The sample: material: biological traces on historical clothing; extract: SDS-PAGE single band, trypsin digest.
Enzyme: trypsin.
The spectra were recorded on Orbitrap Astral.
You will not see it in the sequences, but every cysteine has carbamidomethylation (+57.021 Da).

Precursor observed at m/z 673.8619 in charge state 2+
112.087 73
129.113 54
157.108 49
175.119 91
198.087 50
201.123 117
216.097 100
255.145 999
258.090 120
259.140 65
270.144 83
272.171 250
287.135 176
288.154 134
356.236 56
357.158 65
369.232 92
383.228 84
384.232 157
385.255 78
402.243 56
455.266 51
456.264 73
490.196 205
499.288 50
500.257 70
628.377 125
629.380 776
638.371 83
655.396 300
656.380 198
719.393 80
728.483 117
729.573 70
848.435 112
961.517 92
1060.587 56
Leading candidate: ASGAVIEEQITTK
Estimated probability: 0.90
Modified residues: none | Formula: C57H99N15O22 | Monoisotopic mass: 1345.7089 Da | Intensity explained: 14% | Observed mass: 1345.709 Da | Cleavage: one end was not made by the enzyme | Order not fixed by the main ion series: A1-G3, E8-K13
Explained peaks:
112.087 73 ?
129.113 54 ?
157.108 49 ?
175.119 91 ?
198.087 50 b(3)-H2O
201.123 117 ?
216.097 100 b(3)
255.145 999 ?
258.090 120 ?
259.140 65 a(4)
270.144 83 ?
272.171 250 ?
287.135 176 b(4)
288.154 134 ?
356.236 56 ?
357.158 65 ?
369.232 92 ?
383.228 84 ?
384.232 157 ?
385.255 78 ?
402.243 56 ?
455.266 51 ?
456.264 73 ?
490.196 205 ?
499.288 50 b(6)
500.257 70 ?
628.377 125 ?
629.380 776 ?
638.371 83 ?
655.396 300 ?
656.380 198 ?
719.393 80 y(6)
728.483 117 ?
729.573 70 ?
848.435 112 y(7)
961.517 92 y(8)
1060.587 56 y(9)